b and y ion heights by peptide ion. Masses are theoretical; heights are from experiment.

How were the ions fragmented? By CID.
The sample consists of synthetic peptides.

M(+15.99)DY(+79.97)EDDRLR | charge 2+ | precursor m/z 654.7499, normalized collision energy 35
263.070 = 40 b2
280.169 = 80 y4++
288.203 = 200 y2
337.683 = 100 y5++
402.204 = 70 y6++
444.304 = 550 y3
506.099 = 120 b3
511.152 = 30 b7++
523.719 = 1000 y7++
559.331 = 360 y4
567.694 = 50 b8++
581.232 = 80 y8++
635.142 = 320 b4
674.358 = 70 y5
750.169 = 110 b5
803.401 = 110 y6
865.196 = 80 b6
1021.297 = 10 b7
1046.430 = 30 y7
1161.457 = 10 y8

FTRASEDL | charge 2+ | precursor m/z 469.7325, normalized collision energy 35
247.129 = 350 y2
249.123 = 120 b2
346.672 = 30 b6++
376.171 = 60 y3
404.185 = 1000 b7++
405.224 = 170 b3
463.203 = 220 y4
476.262 = 50 b4
534.241 = 100 y5
563.294 = 160 b5
690.342 = 220 y6
692.336 = 660 b6
791.389 = 50 y7
807.363 = 650 b7

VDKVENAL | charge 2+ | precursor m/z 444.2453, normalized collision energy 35
132.102 = 190 y1
203.139 = 170 y2
215.103 = 240 b2
317.182 = 270 y3
337.198 = 50 y6++
343.198 = 250 b3
378.698 = 720 b7++
394.711 = 20 y7++
545.293 = 220 y5
571.309 = 480 b5
673.388 = 560 y6
685.352 = 220 b6
756.389 = 1000 b7
788.415 = 270 y7

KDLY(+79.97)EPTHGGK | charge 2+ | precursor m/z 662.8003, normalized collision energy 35
204.134 = 20 y2
244.129 = 90 b2
261.156 = 170 y3
298.661 = 10 y6++
357.213 = 110 b3
363.182 = 60 y7++
365.146 = 10 b5++
398.215 = 140 y4
413.673 = 30 b6++
464.197 = 20 b7++
484.697 = 50 y8++
499.262 = 50 y5
532.726 = 130 b8++
541.239 = 160 y9++
561.237 = 210 b9++
589.748 = 290 b10++
596.315 = 570 y6
598.753 = 1000 y10++
600.243 = 300 b4
725.358 = 170 y7
729.286 = 370 b5
826.338 = 30 b6
927.386 = 90 b7
968.387 = 240 y8
1064.445 = 230 b8
1081.471 = 250 y9
1121.466 = 70 b9
1178.488 = 160 b10
1196.498 = 380 y10

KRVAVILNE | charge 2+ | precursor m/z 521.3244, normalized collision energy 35
228.158 = 236 b4++
262.103 = 545 y2
285.203 = 36 b2
334.234 = 55 b6++
375.187 = 309 y3
384.272 = 55 b3
390.776 = 218 b7++
447.798 = 600 b8++
455.309 = 127 b4
457.277 = 91 y8++
488.271 = 436 y4
554.377 = 364 b5
587.340 = 36 y5
658.377 = 18 y6
667.461 = 782 b6
757.445 = 18 y7
780.545 = 1000 b7
894.588 = 91 b8
913.547 = 73 y8

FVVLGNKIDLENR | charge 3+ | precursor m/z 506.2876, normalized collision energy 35
247.144 = 100 b2
346.213 = 50 b3
418.204 = 20 y3
436.274 = 20 b8++
459.297 = 40 b4
493.787 = 20 b9++
529.783 = 190 y9++
531.289 = 30 y4
586.325 = 140 y10++
635.859 = 1000 y11++
646.315 = 60 y5
685.394 = 20 y12++
758.456 = 20 b7
759.400 = 20 y6

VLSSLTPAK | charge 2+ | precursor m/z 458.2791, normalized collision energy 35
213.160 = 330 b2
300.192 = 60 b3
308.687 = 10 y6++
315.203 = 80 y3
352.203 = 70 y7++
387.224 = 30 b4
408.745 = 60 y8++
416.250 = 120 y4
500.308 = 50 b5
529.334 = 40 y5
601.356 = 30 b6
616.366 = 80 y6
703.398 = 1000 y7
816.483 = 30 y8

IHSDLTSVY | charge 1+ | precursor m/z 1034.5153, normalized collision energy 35
453.209 = 50 b4
566.293 = 80 b5
667.341 = 110 b6
754.373 = 110 b7
853.441 = 1000 b8
921.431 = 20 y8

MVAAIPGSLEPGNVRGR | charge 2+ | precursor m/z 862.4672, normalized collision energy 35
302.153 = 130 b3
373.190 = 170 b4
388.242 = 40 y3
442.738 = 10 y8++
486.274 = 70 b5
487.310 = 20 y4
499.281 = 10 y9++
542.797 = 30 y10++
571.307 = 40 y11++
583.327 = 20 b6
601.353 = 40 y5
619.834 = 470 y12++
640.349 = 30 b7
658.374 = 30 y6
676.376 = 100 y13++
711.894 = 110 y14++
727.381 = 30 b8
746.901 = 20 b15++
747.413 = 120 y15++
755.427 = 1000 y7
775.411 = 20 b16++
796.947 = 80 y16++
840.465 = 160 b9
884.470 = 30 y8
969.507 = 90 b10
997.554 = 30 y9
1066.560 = 20 b11
1084.586 = 40 y10
1123.582 = 20 b12
1141.607 = 50 y11
1238.660 = 630 y12
1351.744 = 20 y13
1422.781 = 30 y14
1492.794 = 40 b15
1493.818 = 30 y15
1549.816 = 50 b16

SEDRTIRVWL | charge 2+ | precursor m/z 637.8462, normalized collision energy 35
318.181 = 30 y2
394.245 = 50 y6++
429.725 = 140 b7++
472.295 = 650 y7++
479.259 = 130 b8++
488.210 = 70 b4
529.809 = 1000 y8++
572.299 = 130 b9++
573.351 = 50 y4
589.258 = 20 b5
594.330 = 20 y9++
686.435 = 40 y5
702.342 = 20 b6
787.482 = 90 y6

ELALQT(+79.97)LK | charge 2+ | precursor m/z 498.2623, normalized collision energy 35
147.113 = 60 y1
243.134 = 70 b2
260.197 = 50 y2
314.171 = 40 b3
341.680 = 40 y5++
377.199 = 390 y6++
427.255 = 30 b4
433.741 = 10 y7++
441.211 = 770 y3
555.314 = 10 b5
569.269 = 1000 y4
682.354 = 340 y5
736.328 = 10 b6
753.391 = 310 y6
849.412 = 10 b7